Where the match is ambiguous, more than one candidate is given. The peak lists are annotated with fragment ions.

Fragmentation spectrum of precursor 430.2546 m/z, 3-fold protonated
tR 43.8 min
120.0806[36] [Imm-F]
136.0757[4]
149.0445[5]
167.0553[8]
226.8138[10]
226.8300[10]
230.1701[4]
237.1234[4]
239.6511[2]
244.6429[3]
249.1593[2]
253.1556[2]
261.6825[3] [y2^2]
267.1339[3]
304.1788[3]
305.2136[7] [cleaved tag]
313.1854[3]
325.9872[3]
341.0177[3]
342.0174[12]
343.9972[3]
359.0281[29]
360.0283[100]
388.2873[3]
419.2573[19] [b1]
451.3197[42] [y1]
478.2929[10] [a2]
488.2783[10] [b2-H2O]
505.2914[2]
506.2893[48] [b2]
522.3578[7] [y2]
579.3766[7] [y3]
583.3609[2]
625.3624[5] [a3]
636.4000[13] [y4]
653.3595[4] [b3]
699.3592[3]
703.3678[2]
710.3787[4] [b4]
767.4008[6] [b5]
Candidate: [+304.2071]-NSFGGAK[+304.2071] - firm
Molecular formula: C45[13C]14H95N11[15N]4O16
Monoisotopic mass: 1287.7432 Da
Error: -1.0 ppm
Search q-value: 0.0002
Order taken from the database: none

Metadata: Protease: trypsin. MS/MS acquired on Orbitrap Fusion Lumos.